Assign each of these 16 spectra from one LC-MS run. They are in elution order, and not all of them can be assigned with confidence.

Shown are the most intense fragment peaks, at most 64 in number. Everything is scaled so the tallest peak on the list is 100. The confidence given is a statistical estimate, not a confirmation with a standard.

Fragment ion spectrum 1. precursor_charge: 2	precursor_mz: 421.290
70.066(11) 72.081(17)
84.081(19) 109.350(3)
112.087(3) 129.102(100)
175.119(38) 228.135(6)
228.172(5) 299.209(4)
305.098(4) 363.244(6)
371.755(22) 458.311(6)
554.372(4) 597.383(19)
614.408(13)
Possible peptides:
  VKAVLRR (80%)
Peak labels:
70.066(11)[n/a] 72.081(17)[imm(V)]
84.081(19)[imm(K-NH3)] 109.350(3)[n/a]
112.087(3)[imm(R-NH3)] 129.102(100)[n/a]
175.119(38)[y1] 228.135(6)[n/a]
228.172(5)[b2] 299.209(4)[b3]
305.098(4)[n/a] 363.244(6)[y6-NH3^2]
371.755(22)[y6^2] 458.311(6)[n/a]
554.372(4)[n/a] 597.383(19)[y5-NH3]
614.408(13)[y5]

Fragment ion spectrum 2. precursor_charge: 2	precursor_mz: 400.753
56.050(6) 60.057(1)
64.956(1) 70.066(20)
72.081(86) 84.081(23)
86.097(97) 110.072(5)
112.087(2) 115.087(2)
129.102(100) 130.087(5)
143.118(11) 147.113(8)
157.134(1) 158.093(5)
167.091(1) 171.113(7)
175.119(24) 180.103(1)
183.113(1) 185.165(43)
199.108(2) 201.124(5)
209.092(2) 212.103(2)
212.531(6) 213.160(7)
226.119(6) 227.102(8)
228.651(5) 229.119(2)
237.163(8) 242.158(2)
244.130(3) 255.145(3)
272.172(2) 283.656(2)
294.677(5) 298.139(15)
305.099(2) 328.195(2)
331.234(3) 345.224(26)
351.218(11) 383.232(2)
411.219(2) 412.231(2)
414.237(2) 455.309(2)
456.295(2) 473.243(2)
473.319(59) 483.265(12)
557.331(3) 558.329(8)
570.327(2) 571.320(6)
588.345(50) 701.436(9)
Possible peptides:
  VLDKGLR (85%)
Peak labels:
56.050(6)[n/a] 60.057(1)[n/a]
64.956(1)[n/a] 70.066(20)[n/a]
72.081(86)[imm(V)] 84.081(23)[imm(K-NH3)]
86.097(97)[imm(L/I)] 110.072(5)[n/a]
112.087(2)[imm(R-NH3)] 115.087(2)[n/a]
129.102(100)[n/a] 130.087(5)[n/a]
143.118(11)[internal GL-CO] 147.113(8)[n/a]
157.134(1)[n/a] 158.093(5)[y1-NH3]
167.091(1)[n/a] 171.113(7)[internal GL]
175.119(24)[y1] 180.103(1)[n/a]
183.113(1)[n/a] 185.165(43)[a2]
199.108(2)[n/a] 201.124(5)[internal LD-CO]
209.092(2)[n/a] 212.103(2)[n/a]
212.531(6)[n/a] 213.160(7)[b2]
226.119(6)[n/a] 227.102(8)[n/a]
228.651(5)[y4-NH3^2] 229.119(2)[internal LD]
237.163(8)[y4^2] 242.158(2)[n/a]
244.130(3)[internal DK] 255.145(3)[n/a]
272.172(2)[n/a] 283.656(2)[n/a]
294.677(5)[y5^2] 298.139(15)[n/a]
305.099(2)[n/a] 328.195(2)[y3-NH3]
331.234(3)[n/a] 345.224(26)[y3]
351.218(11)[y6^2] 383.232(2)[n/a]
411.219(2)[n/a] 412.231(2)[n/a]
414.237(2)[internal LDKG] 455.309(2)[y4-H2O]
456.295(2)[y4-NH3] 473.243(2)[n/a]
473.319(59)[y4] 483.265(12)[n/a]
557.331(3)[n/a] 558.329(8)[n/a]
570.327(2)[n/a] 571.320(6)[y5-NH3]
588.345(50)[y5] 701.436(9)[y6]

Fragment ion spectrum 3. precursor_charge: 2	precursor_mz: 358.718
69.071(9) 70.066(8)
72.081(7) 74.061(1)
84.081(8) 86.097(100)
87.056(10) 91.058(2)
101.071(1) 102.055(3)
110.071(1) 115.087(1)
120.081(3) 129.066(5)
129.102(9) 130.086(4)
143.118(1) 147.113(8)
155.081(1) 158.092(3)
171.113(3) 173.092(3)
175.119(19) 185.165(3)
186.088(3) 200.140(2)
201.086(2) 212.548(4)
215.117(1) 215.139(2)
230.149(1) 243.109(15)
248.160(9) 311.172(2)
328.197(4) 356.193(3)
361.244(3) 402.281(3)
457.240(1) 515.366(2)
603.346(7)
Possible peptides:
  GANITIK (60%)
Peak labels:
69.071(9)[n/a] 70.066(8)[n/a]
72.081(7)[n/a] 74.061(1)[imm(T)]
84.081(8)[imm(K-NH3)] 86.097(100)[imm(L/I)]
87.056(10)[imm(N)] 91.058(2)[n/a]
101.071(1)[a2] 102.055(3)[n/a]
110.071(1)[n/a] 115.087(1)[n/a]
120.081(3)[n/a] 129.066(5)[b2]
129.102(9)[y1-H2O] 130.086(4)[y1-NH3]
143.118(1)[n/a] 147.113(8)[y1]
155.081(1)[n/a] 158.092(3)[internal AN-CO]
171.113(3)[n/a] 173.092(3)[n/a]
175.119(19)[n/a] 185.165(3)[n/a]
186.088(3)[internal AN] 200.140(2)[n/a]
201.086(2)[n/a] 212.548(4)[n/a]
215.117(1)[a3] 215.139(2)[internal IT]
230.149(1)[n/a] 243.109(15)[b3]
248.160(9)[n/a] 311.172(2)[n/a]
328.197(4)[a4] 356.193(3)[b4]
361.244(3)[y3] 402.281(3)[n/a]
457.240(1)[b5] 515.366(2)[n/a]
603.346(7)[n/a]

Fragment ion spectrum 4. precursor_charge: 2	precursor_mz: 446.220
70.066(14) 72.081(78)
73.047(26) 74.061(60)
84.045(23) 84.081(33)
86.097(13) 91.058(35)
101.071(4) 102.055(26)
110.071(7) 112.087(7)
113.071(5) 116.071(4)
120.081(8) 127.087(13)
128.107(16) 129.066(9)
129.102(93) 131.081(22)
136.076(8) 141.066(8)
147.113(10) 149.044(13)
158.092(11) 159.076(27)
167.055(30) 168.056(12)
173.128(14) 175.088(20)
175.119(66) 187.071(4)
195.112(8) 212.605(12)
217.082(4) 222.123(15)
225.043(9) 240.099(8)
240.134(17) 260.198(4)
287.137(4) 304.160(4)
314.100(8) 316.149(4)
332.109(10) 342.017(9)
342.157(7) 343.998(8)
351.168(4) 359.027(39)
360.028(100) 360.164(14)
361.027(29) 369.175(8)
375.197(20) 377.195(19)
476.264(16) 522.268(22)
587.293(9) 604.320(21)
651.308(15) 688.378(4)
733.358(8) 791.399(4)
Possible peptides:
  TGGFPGAER (50%)
Peak labels:
70.066(14)[imm(P)] 72.081(78)[n/a]
73.047(26)[n/a] 74.061(60)[a1]
84.045(23)[imm(E-H2O)] 84.081(33)[n/a]
86.097(13)[n/a] 91.058(35)[n/a]
101.071(4)[n/a] 102.055(26)[imm(E)]
110.071(7)[n/a] 112.087(7)[imm(R-NH3)]
113.071(5)[n/a] 116.071(4)[n/a]
120.081(8)[imm(F)] 127.087(13)[n/a]
128.107(16)[n/a] 129.066(9)[n/a]
129.102(93)[n/a] 131.081(22)[a2]
136.076(8)[n/a] 141.066(8)[b2-H2O]
147.113(10)[n/a] 149.044(13)[n/a]
158.092(11)[y1-NH3] 159.076(27)[b2]
167.055(30)[n/a] 168.056(12)[n/a]
173.128(14)[n/a] 175.088(20)[n/a]
175.119(66)[y1] 187.071(4)[n/a]
195.112(8)[n/a] 212.605(12)[n/a]
217.082(4)[n/a] 222.123(15)[n/a]
225.043(9)[n/a] 240.099(8)[n/a]
240.134(17)[n/a] 260.198(4)[n/a]
287.137(4)[y2-NH3] 304.160(4)[y2]
314.100(8)[n/a] 316.149(4)[n/a]
332.109(10)[n/a] 342.017(9)[n/a]
342.157(7)[n/a] 343.998(8)[n/a]
351.168(4)[n/a] 359.027(39)[n/a]
360.028(100)[n/a] 360.164(14)[n/a]
361.027(29)[n/a] 369.175(8)[n/a]
375.197(20)[y3] 377.195(19)[n/a]
476.264(16)[n/a] 522.268(22)[n/a]
587.293(9)[n/a] 604.320(21)[n/a]
651.308(15)[n/a] 688.378(4)[n/a]
733.358(8)[y7] 791.399(4)[n/a]

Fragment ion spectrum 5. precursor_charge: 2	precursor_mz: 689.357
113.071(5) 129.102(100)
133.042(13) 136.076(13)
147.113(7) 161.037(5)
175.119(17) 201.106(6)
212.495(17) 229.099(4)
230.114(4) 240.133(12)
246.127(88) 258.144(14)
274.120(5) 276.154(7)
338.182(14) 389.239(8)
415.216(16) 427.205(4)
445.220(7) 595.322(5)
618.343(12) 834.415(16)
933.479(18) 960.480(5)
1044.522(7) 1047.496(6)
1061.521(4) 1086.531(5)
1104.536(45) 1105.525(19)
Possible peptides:
  GMKQVTDTGAIEK (99%)
Peak labels:
113.071(5)[n/a] 129.102(100)[y1-H2O]
133.042(13)[n/a] 136.076(13)[n/a]
147.113(7)[y1] 161.037(5)[n/a]
175.119(17)[n/a] 201.106(6)[n/a]
212.495(17)[n/a] 229.099(4)[n/a]
230.114(4)[internal TGA] 240.133(12)[n/a]
246.127(88)[n/a] 258.144(14)[y2-H2O]
274.120(5)[n/a] 276.154(7)[y2]
338.182(14)[n/a] 389.239(8)[y3]
415.216(16)[n/a] 427.205(4)[b4-H2O]
445.220(7)[b4] 595.322(5)[y11^2]
618.343(12)[y6] 834.415(16)[y8]
933.479(18)[y9] 960.480(5)[n/a]
1044.522(7)[y10-NH3] 1047.496(6)[n/a]
1061.521(4)[n/a] 1086.531(5)[n/a]
1104.536(45)[n/a] 1105.525(19)[n/a]

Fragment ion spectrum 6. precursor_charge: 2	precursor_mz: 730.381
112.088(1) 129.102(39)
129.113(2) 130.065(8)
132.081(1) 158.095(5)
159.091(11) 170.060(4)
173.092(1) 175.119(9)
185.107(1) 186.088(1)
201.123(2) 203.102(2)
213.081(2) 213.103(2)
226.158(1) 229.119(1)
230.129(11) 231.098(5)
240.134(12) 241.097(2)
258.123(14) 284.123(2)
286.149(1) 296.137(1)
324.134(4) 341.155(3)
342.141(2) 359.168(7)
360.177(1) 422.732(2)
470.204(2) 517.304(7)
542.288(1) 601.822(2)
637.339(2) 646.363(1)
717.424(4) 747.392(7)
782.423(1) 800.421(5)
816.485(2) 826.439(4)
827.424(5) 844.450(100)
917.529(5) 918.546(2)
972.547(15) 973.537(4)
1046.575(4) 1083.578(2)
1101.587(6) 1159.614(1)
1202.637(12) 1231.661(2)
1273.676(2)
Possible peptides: unassigned

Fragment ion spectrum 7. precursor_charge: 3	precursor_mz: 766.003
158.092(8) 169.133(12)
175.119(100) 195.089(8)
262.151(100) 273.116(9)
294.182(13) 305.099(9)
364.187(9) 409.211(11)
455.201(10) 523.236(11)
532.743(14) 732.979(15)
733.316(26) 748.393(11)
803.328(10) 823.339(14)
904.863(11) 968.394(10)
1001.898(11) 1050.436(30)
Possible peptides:
  VPPGHYFMMGDNRDNSTDSR (90%)
Peak labels:
158.092(8)[y1-NH3] 169.133(12)[a2]
175.119(100)[y1] 195.089(8)[internal GH]
262.151(100)[y2] 273.116(9)[n/a]
294.182(13)[b3] 305.099(9)[n/a]
364.187(9)[n/a] 409.211(11)[n/a]
455.201(10)[internal PGHY] 523.236(11)[n/a]
532.743(14)[y9^2] 732.979(15)[y19^3]
733.316(26)[internal PGHYFM] 748.393(11)[n/a]
803.328(10)[n/a] 823.339(14)[y14^2]
904.863(11)[y15^2] 968.394(10)[n/a]
1001.898(11)[y17^2] 1050.436(30)[y18^2]

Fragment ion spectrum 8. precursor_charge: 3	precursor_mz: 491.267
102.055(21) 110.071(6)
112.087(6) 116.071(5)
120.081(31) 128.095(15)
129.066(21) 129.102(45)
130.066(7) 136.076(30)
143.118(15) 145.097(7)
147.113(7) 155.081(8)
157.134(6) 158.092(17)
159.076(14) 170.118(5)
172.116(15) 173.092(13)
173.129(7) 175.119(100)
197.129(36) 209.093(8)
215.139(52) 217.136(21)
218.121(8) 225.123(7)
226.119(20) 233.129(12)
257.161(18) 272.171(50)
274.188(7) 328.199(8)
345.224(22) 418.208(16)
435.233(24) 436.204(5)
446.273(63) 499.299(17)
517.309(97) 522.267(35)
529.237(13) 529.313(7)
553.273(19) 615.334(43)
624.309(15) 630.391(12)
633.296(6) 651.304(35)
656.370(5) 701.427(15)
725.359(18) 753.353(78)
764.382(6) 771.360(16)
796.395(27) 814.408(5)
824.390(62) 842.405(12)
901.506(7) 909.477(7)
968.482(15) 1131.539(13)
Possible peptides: unassigned

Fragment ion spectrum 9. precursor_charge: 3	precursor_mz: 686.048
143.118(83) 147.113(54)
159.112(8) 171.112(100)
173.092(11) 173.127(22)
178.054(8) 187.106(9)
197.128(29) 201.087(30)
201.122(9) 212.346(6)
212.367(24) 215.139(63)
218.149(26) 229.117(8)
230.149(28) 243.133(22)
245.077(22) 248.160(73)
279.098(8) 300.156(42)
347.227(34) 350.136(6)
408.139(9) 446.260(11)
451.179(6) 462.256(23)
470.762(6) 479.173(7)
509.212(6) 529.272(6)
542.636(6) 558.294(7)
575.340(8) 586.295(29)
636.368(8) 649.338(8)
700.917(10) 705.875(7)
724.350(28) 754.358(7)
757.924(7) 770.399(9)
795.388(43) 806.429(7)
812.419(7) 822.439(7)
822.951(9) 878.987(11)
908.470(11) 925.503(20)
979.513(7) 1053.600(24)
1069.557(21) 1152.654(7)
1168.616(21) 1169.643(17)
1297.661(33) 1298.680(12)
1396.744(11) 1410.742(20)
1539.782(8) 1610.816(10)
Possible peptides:
  VAEIEDKINRAEVIDITK (90%)
Peak labels:
143.118(83)[a2] 147.113(54)[y1]
159.112(8)[n/a] 171.112(100)[b2]
173.092(11)[n/a] 173.127(22)[n/a]
178.054(8)[n/a] 187.106(9)[n/a]
197.128(29)[n/a] 201.087(30)[n/a]
201.122(9)[n/a] 212.346(6)[n/a]
212.367(24)[n/a] 215.139(63)[n/a]
218.149(26)[n/a] 229.117(8)[n/a]
230.149(28)[y2-H2O] 243.133(22)[n/a]
245.077(22)[n/a] 248.160(73)[y2]
279.098(8)[n/a] 300.156(42)[b3]
347.227(34)[n/a] 350.136(6)[n/a]
408.139(9)[n/a] 446.260(11)[n/a]
451.179(6)[n/a] 462.256(23)[n/a]
470.762(6)[n/a] 479.173(7)[n/a]
509.212(6)[n/a] 529.272(6)[n/a]
542.636(6)[n/a] 558.294(7)[n/a]
575.340(8)[n/a] 586.295(29)[n/a]
636.368(8)[y11^2] 649.338(8)[n/a]
700.917(10)[n/a] 705.875(7)[n/a]
724.350(28)[n/a] 754.358(7)[n/a]
757.924(7)[y13^2] 770.399(9)[n/a]
795.388(43)[n/a] 806.429(7)[n/a]
812.419(7)[n/a] 822.439(7)[y14^2]
822.951(9)[n/a] 878.987(11)[y15^2]
908.470(11)[n/a] 925.503(20)[n/a]
979.513(7)[n/a] 1053.600(24)[n/a]
1069.557(21)[n/a] 1152.654(7)[n/a]
1168.616(21)[b10] 1169.643(17)[n/a]
1297.661(33)[n/a] 1298.680(12)[n/a]
1396.744(11)[n/a] 1410.742(20)[n/a]
1539.782(8)[n/a] 1610.816(10)[n/a]
Probably co-isolated: VSADRGWTSTSIAYDEVAK/3 at m/z 686.00, with 187.106: b2; 218.149: y2; 446.260: y4; 529.272: b5; 586.295: b6; 724.350: y6; 795.388: y7; 908.470: y8

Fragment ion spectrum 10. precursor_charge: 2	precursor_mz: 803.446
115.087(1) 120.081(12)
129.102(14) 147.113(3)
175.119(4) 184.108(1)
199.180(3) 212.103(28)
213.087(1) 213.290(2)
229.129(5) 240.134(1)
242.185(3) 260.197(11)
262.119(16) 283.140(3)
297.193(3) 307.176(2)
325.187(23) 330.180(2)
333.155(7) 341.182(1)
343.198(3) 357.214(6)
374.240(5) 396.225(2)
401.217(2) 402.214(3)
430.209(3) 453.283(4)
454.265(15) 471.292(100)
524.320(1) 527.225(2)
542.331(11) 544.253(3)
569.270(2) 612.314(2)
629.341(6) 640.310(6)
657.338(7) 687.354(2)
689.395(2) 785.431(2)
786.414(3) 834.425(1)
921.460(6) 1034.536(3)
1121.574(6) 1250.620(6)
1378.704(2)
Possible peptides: no reliable match
Part of the spectrum fits: ILKESLSFFEVHR/2 at m/z 802.94, with 175.119: y1; 687.354: y5; 834.425: y6; 921.460: y7; 1034.536: y8; 1121.574: y9; 1250.620: y10; 1378.704: y11

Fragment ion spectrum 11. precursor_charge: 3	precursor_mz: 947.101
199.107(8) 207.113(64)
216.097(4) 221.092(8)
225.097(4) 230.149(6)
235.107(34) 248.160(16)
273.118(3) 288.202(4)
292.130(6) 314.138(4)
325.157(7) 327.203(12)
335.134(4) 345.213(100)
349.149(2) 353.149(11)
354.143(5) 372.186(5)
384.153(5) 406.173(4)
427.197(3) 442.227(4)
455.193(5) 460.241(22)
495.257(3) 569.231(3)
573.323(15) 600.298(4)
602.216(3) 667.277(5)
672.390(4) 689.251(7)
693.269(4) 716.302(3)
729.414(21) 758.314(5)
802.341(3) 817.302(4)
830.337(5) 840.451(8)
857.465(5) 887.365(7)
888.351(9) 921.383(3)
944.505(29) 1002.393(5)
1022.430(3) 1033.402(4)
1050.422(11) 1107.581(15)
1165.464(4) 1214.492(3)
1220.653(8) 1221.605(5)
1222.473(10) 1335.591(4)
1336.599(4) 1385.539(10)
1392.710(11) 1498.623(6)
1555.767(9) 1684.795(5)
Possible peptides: unassigned

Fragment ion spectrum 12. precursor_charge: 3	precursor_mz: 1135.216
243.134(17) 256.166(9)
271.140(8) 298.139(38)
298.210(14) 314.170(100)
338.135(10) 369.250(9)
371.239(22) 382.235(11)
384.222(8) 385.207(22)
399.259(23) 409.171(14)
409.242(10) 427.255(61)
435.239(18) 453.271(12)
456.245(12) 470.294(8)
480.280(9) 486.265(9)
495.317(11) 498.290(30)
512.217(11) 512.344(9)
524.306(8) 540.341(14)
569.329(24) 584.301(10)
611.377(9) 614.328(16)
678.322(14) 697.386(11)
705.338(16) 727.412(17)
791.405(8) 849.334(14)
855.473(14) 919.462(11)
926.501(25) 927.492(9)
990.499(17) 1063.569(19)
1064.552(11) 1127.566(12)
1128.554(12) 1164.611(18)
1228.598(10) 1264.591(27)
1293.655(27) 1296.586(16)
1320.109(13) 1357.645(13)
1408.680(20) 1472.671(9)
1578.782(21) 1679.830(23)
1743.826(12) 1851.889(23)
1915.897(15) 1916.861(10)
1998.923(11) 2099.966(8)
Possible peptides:
  LGELIAAQPEAM[+15.9949]TFGDTGLDETHAQIQDLM[+15.9949]R (90%)
Peak labels:
243.134(17)[n/a] 256.166(9)[n/a]
271.140(8)[n/a] 298.139(38)[n/a]
298.210(14)[n/a] 314.170(100)[n/a]
338.135(10)[n/a] 369.250(9)[n/a]
371.239(22)[y3-CH4SO] 382.235(11)[n/a]
384.222(8)[n/a] 385.207(22)[n/a]
399.259(23)[n/a] 409.171(14)[n/a]
409.242(10)[n/a] 427.255(61)[n/a]
435.239(18)[y3] 453.271(12)[n/a]
456.245(12)[n/a] 470.294(8)[n/a]
480.280(9)[n/a] 486.265(9)[y4-CH4SO]
495.317(11)[n/a] 498.290(30)[n/a]
512.217(11)[n/a] 512.344(9)[n/a]
524.306(8)[n/a] 540.341(14)[n/a]
569.329(24)[n/a] 584.301(10)[n/a]
611.377(9)[n/a] 614.328(16)[y5-CH4SO]
678.322(14)[y5] 697.386(11)[n/a]
705.338(16)[n/a] 727.412(17)[n/a]
791.405(8)[y6] 849.334(14)[n/a]
855.473(14)[n/a] 919.462(11)[y7]
926.501(25)[y8-CH4SO] 927.492(9)[n/a]
990.499(17)[y8] 1063.569(19)[n/a]
1064.552(11)[n/a] 1127.566(12)[y9]
1128.554(12)[n/a] 1164.611(18)[y10-CH4SO]
1228.598(10)[y10] 1264.591(27)[n/a]
1293.655(27)[y11-CH4SO] 1296.586(16)[n/a]
1320.109(13)[n/a] 1357.645(13)[y11]
1408.680(20)[y12-CH4SO] 1472.671(9)[y12]
1578.782(21)[y14-CH4SO] 1679.830(23)[y15-CH4SO]
1743.826(12)[y15] 1851.889(23)[n/a]
1915.897(15)[y17] 1916.861(10)[n/a]
1998.923(11)[n/a] 2099.966(8)[n/a]

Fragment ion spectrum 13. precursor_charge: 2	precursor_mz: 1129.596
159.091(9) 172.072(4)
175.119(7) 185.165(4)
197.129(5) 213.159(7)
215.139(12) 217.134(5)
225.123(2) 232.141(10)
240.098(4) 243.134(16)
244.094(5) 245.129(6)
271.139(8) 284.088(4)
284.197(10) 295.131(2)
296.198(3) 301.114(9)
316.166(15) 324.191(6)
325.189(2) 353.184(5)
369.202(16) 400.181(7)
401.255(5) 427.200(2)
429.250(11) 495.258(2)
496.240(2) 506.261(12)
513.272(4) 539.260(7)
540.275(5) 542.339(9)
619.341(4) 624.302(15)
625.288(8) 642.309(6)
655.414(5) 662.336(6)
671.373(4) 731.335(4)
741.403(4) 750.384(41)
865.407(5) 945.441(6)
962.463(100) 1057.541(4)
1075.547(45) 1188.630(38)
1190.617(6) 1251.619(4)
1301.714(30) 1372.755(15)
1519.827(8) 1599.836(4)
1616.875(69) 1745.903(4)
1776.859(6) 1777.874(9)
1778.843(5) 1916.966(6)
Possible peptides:
  EIVGNEPFALLLPDMLHHGR (50%)
  EIVGNEPFALLLPDMIHHGR (50%)
Leucine and isoleucine cannot be told apart here.
Peak labels (best match):
159.091(9)[n/a] 172.072(4)[internal GN]
175.119(7)[y1] 185.165(4)[internal IV-CO]
197.129(5)[n/a] 213.159(7)[internal IV]
215.139(12)[a2] 217.134(5)[internal PF-CO]
225.123(2)[b2-H2O] 232.141(10)[y2]
240.098(4)[n/a] 243.134(16)[b2]
244.094(5)[internal NE] 245.129(6)[internal PF]
271.139(8)[internal VGN] 284.088(4)[n/a]
284.197(10)[n/a] 295.131(2)[n/a]
296.198(3)[n/a] 301.114(9)[internal GNE]
316.166(15)[internal PFA] 324.191(6)[b3-H2O]
325.189(2)[n/a] 353.184(5)[n/a]
369.202(16)[y3] 400.181(7)[internal VGNE]
401.255(5)[n/a] 427.200(2)[n/a]
429.250(11)[internal PFAL] 495.258(2)[b5-H2O]
496.240(2)[b5-NH3] 506.261(12)[y4]
513.272(4)[b5] 539.260(7)[n/a]
540.275(5)[n/a] 542.339(9)[n/a]
619.341(4)[y5] 624.302(15)[b6-H2O]
625.288(8)[b6-NH3] 642.309(6)[b6]
655.414(5)[internal PFALLL] 662.336(6)[n/a]
671.373(4)[n/a] 731.335(4)[n/a]
741.403(4)[n/a] 750.384(41)[y6]
865.407(5)[y7] 945.441(6)[y8-NH3]
962.463(100)[y8] 1057.541(4)[y9-H2O]
1075.547(45)[y9] 1188.630(38)[y10]
1190.617(6)[n/a] 1251.619(4)[n/a]
1301.714(30)[y11] 1372.755(15)[y12]
1519.827(8)[y13] 1599.836(4)[y14-NH3]
1616.875(69)[y14] 1745.903(4)[y15]
1776.859(6)[n/a] 1777.874(9)[n/a]
1778.843(5)[n/a] 1916.966(6)[y17]

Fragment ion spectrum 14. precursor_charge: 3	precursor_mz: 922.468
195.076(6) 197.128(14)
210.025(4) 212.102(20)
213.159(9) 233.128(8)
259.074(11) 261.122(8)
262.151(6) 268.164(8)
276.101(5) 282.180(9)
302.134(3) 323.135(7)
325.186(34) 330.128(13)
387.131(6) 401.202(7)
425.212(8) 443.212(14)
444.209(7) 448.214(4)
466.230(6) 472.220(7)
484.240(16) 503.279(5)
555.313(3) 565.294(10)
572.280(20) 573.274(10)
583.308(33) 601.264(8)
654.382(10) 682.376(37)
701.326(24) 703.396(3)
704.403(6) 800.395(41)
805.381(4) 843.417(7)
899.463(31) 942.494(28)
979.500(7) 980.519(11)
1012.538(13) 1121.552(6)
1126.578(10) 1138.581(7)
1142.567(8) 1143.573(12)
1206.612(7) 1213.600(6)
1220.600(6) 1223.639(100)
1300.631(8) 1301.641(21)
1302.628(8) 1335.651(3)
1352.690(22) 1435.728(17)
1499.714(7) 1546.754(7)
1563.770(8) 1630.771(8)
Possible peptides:
  VPALSDVPYPVQM[+15.9949]EPNLVVEFYSR (99%)
Peak labels:
195.076(6)[n/a] 197.128(14)[b2]
210.025(4)[n/a] 212.102(20)[internal PN]
213.159(9)[internal LV] 233.128(8)[internal PY-CO]
259.074(11)[n/a] 261.122(8)[internal PY]
262.151(6)[y2] 268.164(8)[b3]
276.101(5)[internal QM[+15.9949]] 282.180(9)[internal PAL]
302.134(3)[internal SDV] 323.135(7)[n/a]
325.186(34)[internal PVQ] 330.128(13)[n/a]
387.131(6)[n/a] 401.202(7)[n/a]
425.212(8)[y3] 443.212(14)[n/a]
444.209(7)[n/a] 448.214(4)[n/a]
466.230(6)[n/a] 472.220(7)[internal PVQM[+15.9949]]
484.240(16)[internal PALSD] 503.279(5)[n/a]
555.313(3)[a6] 565.294(10)[b6-H2O]
572.280(20)[y4] 573.274(10)[n/a]
583.308(33)[b6] 601.264(8)[internal PVQM[+15.9949]E]
654.382(10)[a7] 682.376(37)[b7]
701.326(24)[y5] 703.396(3)[n/a]
704.403(6)[n/a] 800.395(41)[y6]
805.381(4)[y13-H2O^2] 843.417(7)[n/a]
899.463(31)[y7] 942.494(28)[b9]
979.500(7)[n/a] 980.519(11)[n/a]
1012.538(13)[y8] 1121.552(6)[n/a]
1126.578(10)[y9] 1138.581(7)[n/a]
1142.567(8)[n/a] 1143.573(12)[n/a]
1206.612(7)[y10-NH3] 1213.600(6)[n/a]
1220.600(6)[n/a] 1223.639(100)[y10]
1300.631(8)[n/a] 1301.641(21)[n/a]
1302.628(8)[n/a] 1335.651(3)[y11-NH3]
1352.690(22)[y11] 1435.728(17)[y12-CH4SO]
1499.714(7)[y12] 1546.754(7)[n/a]
1563.770(8)[y13-CH4SO] 1630.771(8)[n/a]

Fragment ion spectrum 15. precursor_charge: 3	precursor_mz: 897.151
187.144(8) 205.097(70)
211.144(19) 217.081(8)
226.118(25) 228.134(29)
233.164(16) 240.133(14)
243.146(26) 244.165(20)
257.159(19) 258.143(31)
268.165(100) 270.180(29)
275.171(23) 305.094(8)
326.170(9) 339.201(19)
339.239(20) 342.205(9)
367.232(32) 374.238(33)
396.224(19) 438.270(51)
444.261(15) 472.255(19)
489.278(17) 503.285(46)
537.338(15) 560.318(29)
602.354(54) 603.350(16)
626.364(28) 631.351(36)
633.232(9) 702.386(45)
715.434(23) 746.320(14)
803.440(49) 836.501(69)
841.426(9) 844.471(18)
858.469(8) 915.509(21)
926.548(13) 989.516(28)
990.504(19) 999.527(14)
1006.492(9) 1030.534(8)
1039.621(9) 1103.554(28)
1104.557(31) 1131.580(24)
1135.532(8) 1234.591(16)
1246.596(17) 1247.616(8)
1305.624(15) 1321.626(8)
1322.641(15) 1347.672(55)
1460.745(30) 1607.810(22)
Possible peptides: none found

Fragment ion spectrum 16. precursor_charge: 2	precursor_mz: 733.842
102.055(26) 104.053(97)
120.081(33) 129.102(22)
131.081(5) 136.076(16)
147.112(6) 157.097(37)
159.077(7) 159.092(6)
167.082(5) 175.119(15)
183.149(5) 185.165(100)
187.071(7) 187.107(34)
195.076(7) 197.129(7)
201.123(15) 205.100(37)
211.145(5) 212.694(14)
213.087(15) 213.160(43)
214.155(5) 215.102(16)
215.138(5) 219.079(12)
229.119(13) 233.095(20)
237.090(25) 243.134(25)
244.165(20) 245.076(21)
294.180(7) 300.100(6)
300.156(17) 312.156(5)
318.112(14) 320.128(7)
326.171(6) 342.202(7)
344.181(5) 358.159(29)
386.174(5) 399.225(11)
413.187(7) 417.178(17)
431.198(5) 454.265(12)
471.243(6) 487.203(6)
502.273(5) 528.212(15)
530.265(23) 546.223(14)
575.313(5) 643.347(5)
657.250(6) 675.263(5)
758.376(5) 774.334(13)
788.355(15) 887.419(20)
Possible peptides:
  VIEGMIDELETM[+15.9949]A (95%)
Peak labels:
102.055(26)[imm(E)] 104.053(97)[imm(M)]
120.081(33)[n/a] 129.102(22)[n/a]
131.081(5)[n/a] 136.076(16)[n/a]
147.112(6)[n/a] 157.097(37)[n/a]
159.077(7)[n/a] 159.092(6)[n/a]
167.082(5)[n/a] 175.119(15)[n/a]
183.149(5)[n/a] 185.165(100)[a2]
187.071(7)[n/a] 187.107(34)[n/a]
195.076(7)[n/a] 197.129(7)[n/a]
201.123(15)[n/a] 205.100(37)[n/a]
211.145(5)[n/a] 212.694(14)[n/a]
213.087(15)[n/a] 213.160(43)[b2]
214.155(5)[n/a] 215.102(16)[n/a]
215.138(5)[n/a] 219.079(12)[y2-H2O]
229.119(13)[n/a] 233.095(20)[n/a]
237.090(25)[y2] 243.134(25)[n/a]
244.165(20)[n/a] 245.076(21)[n/a]
294.180(7)[n/a] 300.100(6)[internal EGM-H2O]
300.156(17)[internal IEG] 312.156(5)[n/a]
318.112(14)[internal EGM] 320.128(7)[y3-H2O]
326.171(6)[internal LET-H2O] 342.202(7)[b3]
344.181(5)[internal LET] 358.159(29)[internal IDE]
386.174(5)[n/a] 399.225(11)[b4]
413.187(7)[n/a] 417.178(17)[internal GMID]
431.198(5)[internal IEGM] 454.265(12)[n/a]
471.243(6)[internal IDEL] 487.203(6)[internal DELE]
502.273(5)[n/a] 528.212(15)[n/a]
530.265(23)[b5] 546.223(14)[n/a]
575.313(5)[n/a] 643.347(5)[b6]
657.250(6)[n/a] 675.263(5)[n/a]
758.376(5)[b7] 774.334(13)[n/a]
788.355(15)[n/a] 887.419(20)[b8]

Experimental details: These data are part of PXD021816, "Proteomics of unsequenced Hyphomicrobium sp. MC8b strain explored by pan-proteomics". Sampled organism(s): Hyphomicrobium sp. MC8b. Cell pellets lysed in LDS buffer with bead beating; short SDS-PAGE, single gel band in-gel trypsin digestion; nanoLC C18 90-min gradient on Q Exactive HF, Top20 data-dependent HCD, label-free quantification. The protein sample was treated with trypsin for digestion. MS used: Q Exactive HF.